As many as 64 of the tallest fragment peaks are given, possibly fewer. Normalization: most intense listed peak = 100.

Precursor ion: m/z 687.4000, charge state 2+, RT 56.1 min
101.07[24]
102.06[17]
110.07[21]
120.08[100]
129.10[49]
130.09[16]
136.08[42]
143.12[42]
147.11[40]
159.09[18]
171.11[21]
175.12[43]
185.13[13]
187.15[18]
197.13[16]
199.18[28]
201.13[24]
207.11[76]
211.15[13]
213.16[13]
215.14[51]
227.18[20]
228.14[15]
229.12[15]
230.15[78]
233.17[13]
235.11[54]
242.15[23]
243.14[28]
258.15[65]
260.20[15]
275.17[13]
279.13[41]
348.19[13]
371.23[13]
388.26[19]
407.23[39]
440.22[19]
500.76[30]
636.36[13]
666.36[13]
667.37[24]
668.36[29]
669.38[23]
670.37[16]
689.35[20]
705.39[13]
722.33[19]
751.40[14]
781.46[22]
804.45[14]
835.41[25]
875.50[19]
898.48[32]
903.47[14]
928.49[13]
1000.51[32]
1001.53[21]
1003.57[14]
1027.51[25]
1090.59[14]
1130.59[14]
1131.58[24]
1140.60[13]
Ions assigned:
y1 +K: 147.11
y3 +PY: 407.23
y6 +ANL: 705.39
y7 +V: 804.45
y8 +A: 875.50
y9 +Q: 1003.57
b2 +(cam)-SL: 258.15
b3 +L: 371.23
y1-H2O: 129.10
y1-NH3: 130.09
a2: 230.15
internal-AVA: 242.15
imm. Q: 101.07
imm. Y: 136.08
Potential peptides:
- (cam)-SLLQAVANLPYK [65%]
Observed mass: 1372.785 Da

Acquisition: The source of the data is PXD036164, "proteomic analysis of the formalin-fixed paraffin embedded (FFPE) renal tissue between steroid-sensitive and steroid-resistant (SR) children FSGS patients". Organism of origin: Homo sapiens. Sample details: material: kidney biopsy, formalin-fixed paraffin-embedded; clinical group: focal segmental glomerulosclerosis (children). Proteins were cut into peptides with trypsin. Instrument: Q Exactive HF (fragmentation by HCD).